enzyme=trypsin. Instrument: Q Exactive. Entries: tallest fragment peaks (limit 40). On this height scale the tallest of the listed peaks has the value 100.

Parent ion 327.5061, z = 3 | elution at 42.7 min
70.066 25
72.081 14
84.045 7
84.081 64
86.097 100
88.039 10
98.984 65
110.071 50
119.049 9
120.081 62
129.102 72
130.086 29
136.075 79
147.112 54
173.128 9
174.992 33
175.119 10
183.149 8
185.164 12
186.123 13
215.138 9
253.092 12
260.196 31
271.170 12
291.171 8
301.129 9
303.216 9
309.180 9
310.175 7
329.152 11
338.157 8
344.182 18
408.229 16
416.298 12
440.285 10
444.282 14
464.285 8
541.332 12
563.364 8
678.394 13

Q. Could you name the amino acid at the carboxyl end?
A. Lysine (K)

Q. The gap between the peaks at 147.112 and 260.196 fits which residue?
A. The observed gap, 113.084, agrees with the residue mass of leucine or isoleucine (L/I), 113.084.

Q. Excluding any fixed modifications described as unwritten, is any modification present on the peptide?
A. Modifications to report: none.

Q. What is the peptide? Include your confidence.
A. GKSEDGFLK (99%)

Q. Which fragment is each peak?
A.
y1	147.112
y2	260.196
y4	464.285
b2	186.123
y1-H2O	129.102
y1-NH3	130.086
imm. E-H2O	84.045
imm. K-NH3	84.081
imm. L/I	86.097
imm. D	88.039
imm. F	120.081

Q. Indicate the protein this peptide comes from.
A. Transcription initiation factor IIB (SUA7, P29055), residues 216 to 224.

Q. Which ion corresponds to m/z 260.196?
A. m/z 260.196 is labelled y2, which refers to the last 2 residues (LK), charge 1+.

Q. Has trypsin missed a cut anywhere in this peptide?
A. Yes, 1; the enzyme did not cut after K2.